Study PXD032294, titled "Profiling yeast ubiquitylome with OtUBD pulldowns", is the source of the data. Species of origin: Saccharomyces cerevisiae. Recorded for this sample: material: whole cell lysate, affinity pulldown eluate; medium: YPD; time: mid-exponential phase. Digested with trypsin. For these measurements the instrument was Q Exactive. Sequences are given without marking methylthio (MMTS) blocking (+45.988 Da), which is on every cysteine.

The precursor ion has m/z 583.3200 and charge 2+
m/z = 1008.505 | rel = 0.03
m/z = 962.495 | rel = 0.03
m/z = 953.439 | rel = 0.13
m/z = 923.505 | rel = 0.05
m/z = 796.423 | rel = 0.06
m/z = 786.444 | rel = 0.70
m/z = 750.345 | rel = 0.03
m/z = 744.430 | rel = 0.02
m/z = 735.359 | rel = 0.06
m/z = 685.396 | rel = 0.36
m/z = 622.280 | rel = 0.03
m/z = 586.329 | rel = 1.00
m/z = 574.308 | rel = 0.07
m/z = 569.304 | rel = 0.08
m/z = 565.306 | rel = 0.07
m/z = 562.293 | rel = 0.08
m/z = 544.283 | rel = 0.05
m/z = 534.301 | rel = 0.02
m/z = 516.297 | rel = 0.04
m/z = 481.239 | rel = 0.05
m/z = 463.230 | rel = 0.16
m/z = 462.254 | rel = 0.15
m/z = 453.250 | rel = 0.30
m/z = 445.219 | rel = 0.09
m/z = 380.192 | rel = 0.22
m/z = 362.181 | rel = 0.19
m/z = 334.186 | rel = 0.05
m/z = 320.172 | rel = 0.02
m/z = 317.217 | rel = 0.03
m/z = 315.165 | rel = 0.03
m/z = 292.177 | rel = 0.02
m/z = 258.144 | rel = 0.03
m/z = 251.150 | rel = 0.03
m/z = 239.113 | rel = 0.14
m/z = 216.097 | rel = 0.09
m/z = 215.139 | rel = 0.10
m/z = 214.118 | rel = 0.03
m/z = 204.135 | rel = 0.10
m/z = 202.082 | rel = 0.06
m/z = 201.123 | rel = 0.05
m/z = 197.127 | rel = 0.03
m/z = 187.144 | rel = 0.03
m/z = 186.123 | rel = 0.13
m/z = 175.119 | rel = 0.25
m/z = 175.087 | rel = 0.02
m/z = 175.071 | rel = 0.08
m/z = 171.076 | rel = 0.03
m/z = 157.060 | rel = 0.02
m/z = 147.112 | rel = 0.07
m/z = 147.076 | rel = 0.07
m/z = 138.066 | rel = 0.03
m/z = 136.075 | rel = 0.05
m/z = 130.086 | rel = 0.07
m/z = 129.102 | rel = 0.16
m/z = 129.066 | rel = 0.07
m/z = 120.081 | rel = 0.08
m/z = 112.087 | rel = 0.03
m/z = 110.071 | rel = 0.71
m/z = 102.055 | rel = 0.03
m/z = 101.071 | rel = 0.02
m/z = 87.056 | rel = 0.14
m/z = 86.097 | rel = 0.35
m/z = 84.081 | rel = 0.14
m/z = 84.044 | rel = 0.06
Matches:
* ELHTVPSNLR (0.99)
Formula: C50H84N16O16; Theoretical neutral mass: 1164.6251 Da; Mass error: +0.3 ppm; Matched intensity: 72%; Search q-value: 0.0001; Species: Saccharomyces cerevisiae; Observed mass: 1164.625 Da
Peaks accounted for:
84.044 imm(E-H2O)
86.097 imm(L/I)
87.056 imm(N)
102.055 a1
110.071 imm(H)
112.087 imm(R-NH3)
175.119 y1
197.127 int(VP)
201.123 int(TV)
202.082 int(SN)
215.139 a2
239.113 int(HT)
251.150 int(LH)
315.165 int(SNL)
362.181 b3-H2O
380.192 b3
453.250 y8-H2O^2+
462.254 y8^2+
463.230 b4-H2O
481.239 b4
562.293 b5-H2O
569.304 y5-NH3
574.308 parent-H2O^2+
586.329 y5
685.396 y6
786.444 y7
923.505 y8